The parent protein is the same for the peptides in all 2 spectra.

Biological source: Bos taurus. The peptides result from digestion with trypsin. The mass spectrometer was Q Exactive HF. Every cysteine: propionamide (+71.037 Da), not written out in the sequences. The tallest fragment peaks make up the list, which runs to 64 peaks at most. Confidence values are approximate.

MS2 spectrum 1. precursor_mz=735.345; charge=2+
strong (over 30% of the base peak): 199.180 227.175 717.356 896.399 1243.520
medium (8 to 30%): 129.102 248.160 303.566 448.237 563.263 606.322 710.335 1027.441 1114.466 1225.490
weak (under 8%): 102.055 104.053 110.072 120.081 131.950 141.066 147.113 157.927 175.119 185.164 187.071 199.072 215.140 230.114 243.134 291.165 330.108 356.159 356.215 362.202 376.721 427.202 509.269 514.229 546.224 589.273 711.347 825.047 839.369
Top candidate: LIESMGEFDAETK (very high)
Fragment matches:
| m/z | ion |
|---|---|
| 102.055 | immonium E |
| 104.053 | immonium M |
| 120.081 | immonium F |
| 129.102 | y1-H2O |
| 147.113 | y1 |
| 187.071 | internal-GE |
| 199.180 | a2 |
| 215.140 | internal-IE-CO |
| 227.175 | b2 |
| 243.134 | internal-IE |
| 248.160 | y2 |
| 356.215 | b3 |
| 448.237 | y4 |
| 514.229 | y9^2+ |
| 563.263 | y5 |
| 710.335 | y6 |
| 839.369 | y7 |
| 896.399 | y8 |
| 1027.441 | y9 |
| 1114.466 | y10 |
| 1225.490 | y11-H2O |
| 1243.520 | y11 |

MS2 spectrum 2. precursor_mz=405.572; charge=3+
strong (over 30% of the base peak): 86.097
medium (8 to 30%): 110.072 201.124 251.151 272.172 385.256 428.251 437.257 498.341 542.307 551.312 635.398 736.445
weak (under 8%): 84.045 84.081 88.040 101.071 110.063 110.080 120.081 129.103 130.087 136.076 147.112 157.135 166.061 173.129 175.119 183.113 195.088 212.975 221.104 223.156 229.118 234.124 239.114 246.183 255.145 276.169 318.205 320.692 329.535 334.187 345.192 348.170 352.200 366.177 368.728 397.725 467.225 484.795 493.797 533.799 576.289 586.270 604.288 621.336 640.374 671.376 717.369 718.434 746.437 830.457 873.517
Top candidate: IDIHTHILPR (very high)
Fragment matches:
| m/z | ion |
|---|---|
| 86.097 | immonium L/I |
| 88.040 | immonium D |
| 110.072 | immonium H |
| 175.119 | y1 |
| 201.124 | a2 |
| 221.104 | internal-HT-H2O |
| 223.156 | internal-IH-CO |
| 229.118 | b2 |
| 239.114 | internal-HT |
| 251.151 | internal-IH |
| 255.145 | y2-NH3 |
| 272.172 | y2 |
| 318.205 | y5^2+ |
| 329.535 | y8^3+ |
| 334.187 | internal-IHT-H2O |
| 352.200 | internal-IHT |
| 366.177 | internal-DIH |
| 368.728 | y6^2+ |
| 385.256 | y3 |
| 428.251 | y7-H2O^2+ |
| 437.257 | y7^2+ |
| 467.225 | internal-DIHT |
| 484.795 | y8-H2O^2+ |
| 493.797 | y8^2+ |
| 498.341 | y4 |
| 542.307 | y9-H2O^2+ |
| 551.312 | y9^2+ |
| 635.398 | y5 |
| 717.369 | b6 |
| 718.434 | y6-H2O |
| 736.445 | y6 |
| 830.457 | b7 |

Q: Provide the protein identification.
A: 2-amino-3-carboxymuconate-6-semialdehyde decarboxylase (ACMSD, Q0II68).

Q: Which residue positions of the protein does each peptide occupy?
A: IDIHTHILPR (3-12), LIESMGEFDAETK (304-316).

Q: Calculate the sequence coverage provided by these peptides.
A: They account for 23 of the protein's 336 residues (7%).